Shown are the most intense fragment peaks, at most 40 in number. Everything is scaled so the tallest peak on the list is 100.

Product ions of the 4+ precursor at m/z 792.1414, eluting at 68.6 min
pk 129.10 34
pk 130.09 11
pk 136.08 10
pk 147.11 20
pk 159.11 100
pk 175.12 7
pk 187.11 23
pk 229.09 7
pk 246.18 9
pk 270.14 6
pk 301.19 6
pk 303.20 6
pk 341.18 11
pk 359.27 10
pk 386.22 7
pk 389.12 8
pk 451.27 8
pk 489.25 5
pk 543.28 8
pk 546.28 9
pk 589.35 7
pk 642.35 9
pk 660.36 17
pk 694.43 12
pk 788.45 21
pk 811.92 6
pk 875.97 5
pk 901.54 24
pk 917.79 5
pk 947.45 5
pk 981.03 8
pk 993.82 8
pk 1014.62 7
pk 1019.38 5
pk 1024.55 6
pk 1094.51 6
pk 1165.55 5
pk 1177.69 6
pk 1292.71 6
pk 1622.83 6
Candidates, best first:
#1 SVNNC[Carbamidomethyl]VC[Carbamidomethyl]HFSPLKSDQDYILKEGDLVK | 99%
Modifications: carbamidomethylation on C5 and carbamidomethylation on C7 | Calculated mass: 3164.5271 Da | Cleavages seen: 15 of 26 | Species: Homo sapiens | Observed mass: 3164.536 Da
Peak labels: y1-18 = 129.10, y1-17 = 130.09, imm Y = 136.08, y1 = 147.11, a2 = 159.11, b2 = 187.11, int(NN) = 229.09, y2 = 246.18, y8^3+ = 301.19, y3 = 359.27, y7-17^2+ = 386.22, int(NNC[Carbamidomethyl]) = 389.12, y8^2+ = 451.27, y10^2+ = 589.35, y6-18 = 642.35, y6 = 660.36, y7 = 788.45, y14^2+ = 811.92, y15^2+ = 875.97, y8 = 901.54, y23^3+ = 917.79, y17^2+ = 981.03, y25^3+ = 993.82, y9 = 1014.62, y18^2+ = 1024.55, y10 = 1177.69, y11 = 1292.71, y14 = 1622.83

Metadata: The sample derives from Homo sapiens. Fragmentation was carried out by HCD.